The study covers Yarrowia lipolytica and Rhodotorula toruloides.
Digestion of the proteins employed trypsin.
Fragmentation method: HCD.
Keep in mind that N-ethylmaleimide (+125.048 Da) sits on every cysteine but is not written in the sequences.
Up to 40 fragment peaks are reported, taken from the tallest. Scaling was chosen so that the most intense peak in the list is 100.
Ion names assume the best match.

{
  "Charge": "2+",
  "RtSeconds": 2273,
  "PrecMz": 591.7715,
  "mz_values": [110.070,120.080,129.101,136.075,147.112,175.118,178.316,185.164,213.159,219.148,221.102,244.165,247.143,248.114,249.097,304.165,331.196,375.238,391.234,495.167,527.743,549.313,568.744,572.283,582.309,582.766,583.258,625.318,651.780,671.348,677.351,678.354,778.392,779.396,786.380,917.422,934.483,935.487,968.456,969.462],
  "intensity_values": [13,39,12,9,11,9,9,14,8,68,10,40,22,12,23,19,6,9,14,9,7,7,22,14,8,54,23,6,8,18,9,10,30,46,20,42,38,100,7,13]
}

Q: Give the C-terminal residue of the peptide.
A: R, arginine.

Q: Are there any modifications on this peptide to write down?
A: No, there is none to report.

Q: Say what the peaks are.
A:
* 582.766 = parent-H2O++
* 917.422 = y7
* 120.080 = imm(F)
* 583.258 = parent-NH3++
* 249.097 = b2-NH3
* 786.380 = y6
* 671.348 = y5
* 572.283 = y4
* 110.070 = imm(H)
* 248.114 = b2-H2O
* 136.075 = imm(Y)
* 495.167 = b4-NH3
* 175.118 = y1
* 527.743 = y8++

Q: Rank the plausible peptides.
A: {"QHMDVYFSR": 0.99}
Looks chimeric with: FVGVTSGGETVK, 2+, precursor 590.81. Ions: y1 147.112, b2 247.143, b3 304.165, y7 677.351, y8 778.392, y10 934.483